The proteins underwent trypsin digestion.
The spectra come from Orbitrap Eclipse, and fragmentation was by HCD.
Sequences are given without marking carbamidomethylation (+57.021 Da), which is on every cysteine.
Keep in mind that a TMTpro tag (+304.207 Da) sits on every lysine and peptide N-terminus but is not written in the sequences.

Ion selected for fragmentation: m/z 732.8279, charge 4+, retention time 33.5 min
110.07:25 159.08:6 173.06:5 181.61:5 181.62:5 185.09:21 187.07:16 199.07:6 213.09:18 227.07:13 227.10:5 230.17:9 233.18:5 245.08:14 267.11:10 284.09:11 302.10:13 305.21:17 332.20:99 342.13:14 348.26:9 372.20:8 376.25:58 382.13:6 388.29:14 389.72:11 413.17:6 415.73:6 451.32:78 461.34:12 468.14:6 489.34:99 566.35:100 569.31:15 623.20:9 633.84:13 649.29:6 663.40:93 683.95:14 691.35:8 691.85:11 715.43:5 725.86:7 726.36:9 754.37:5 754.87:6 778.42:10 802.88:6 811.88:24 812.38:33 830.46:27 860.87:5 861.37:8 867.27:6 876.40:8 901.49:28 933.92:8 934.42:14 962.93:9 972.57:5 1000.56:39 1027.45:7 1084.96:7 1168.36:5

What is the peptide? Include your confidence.
AIPEDAVHEDS(+79.97)GDEDGEDPDK
Confidence: 99%

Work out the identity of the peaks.
H immonium	110.07
DA-CO internal	159.08
GD internal	173.06
DP-CO internal	185.09
DA internal	187.07
DP internal	213.09
ED-H2O internal	227.07
PE internal	227.10
ED internal	245.08
HE internal	267.11
GDE-H2O internal	284.09
GDE internal	302.10
tag ion	305.21
y3²⁺	332.20
PED internal	342.13
a1	348.26
b1	376.25
HED internal	382.13
y4²⁺	389.72
PEDA internal	413.17
y1	451.32
a2	461.34
b2	489.34
y2	566.35
b8²⁺	569.31
b9²⁺	633.84
PEDAVH internal	649.29
y3	663.40
b10²⁺	691.35
b10²⁺ iso1	691.85
b4	715.43
b11-H3PO4²⁺	725.86
b11-H3PO4²⁺ iso1	726.36
b12-H3PO4²⁺	754.37
b12-H3PO4²⁺ iso1	754.87
y4	778.42
b13-H3PO4²⁺	811.88
b13-H3PO4²⁺ iso1	812.38
b5	830.46
b13²⁺	860.87
b13²⁺ iso1	861.37
b14-H3PO4²⁺	876.40
b6	901.49
b15-H3PO4²⁺	933.92
b15-H3PO4²⁺ iso1	934.42
a7	972.57
b7	1000.56

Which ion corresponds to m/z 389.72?
The ion y4²⁺ accounts for m/z 389.72: the last 4 residues (DPDK), charge 2+.

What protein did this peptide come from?
Histone deacetylase 2 (HDAC2, Q92769), residues 384 to 404.

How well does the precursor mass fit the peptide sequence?
theoretical_mz=732.8283; error=-0.6 ppm.